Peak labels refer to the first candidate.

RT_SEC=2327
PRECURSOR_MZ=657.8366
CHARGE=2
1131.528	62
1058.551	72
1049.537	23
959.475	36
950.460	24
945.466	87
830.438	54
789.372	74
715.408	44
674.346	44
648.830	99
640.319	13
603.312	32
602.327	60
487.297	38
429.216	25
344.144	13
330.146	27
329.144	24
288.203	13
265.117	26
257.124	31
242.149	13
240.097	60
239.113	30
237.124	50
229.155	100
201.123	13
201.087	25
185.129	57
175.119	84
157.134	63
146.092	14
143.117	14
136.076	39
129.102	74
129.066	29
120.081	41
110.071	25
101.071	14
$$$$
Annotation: 101.071 [a1], 175.119 [y1], 239.113 [b2-H2O], 240.097 [b2-NH3], 242.149 [QI internal], 257.124 [b2], 288.203 [y2], 344.144 [IDD internal], 487.297 [y4], 602.327 [y5], 648.830 [precursor-H2O++], 715.408 [y6], 830.438 [y7], 945.466 [y8], 1058.551 [y9]
Sequences that fit:
1. QQIDDIDAQLR (0.99)
Modifications: none
Formula: C54H91N17O21
Calculated mass: 1313.6575 Da
Matched intensity: 43%
From protein: Chorismate mutase domain-containing protein (FRAAL6068, Q0RCY2)
Species: Frankia alni
Observed mass: 1313.659 Da
Order not shown by the fragments: A8-Q9

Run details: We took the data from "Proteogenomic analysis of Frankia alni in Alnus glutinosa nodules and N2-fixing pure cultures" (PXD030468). Organism of origin: Frankia alni. The protein sample was treated with trypsin for digestion. MS/MS acquired on Q Exactive HF.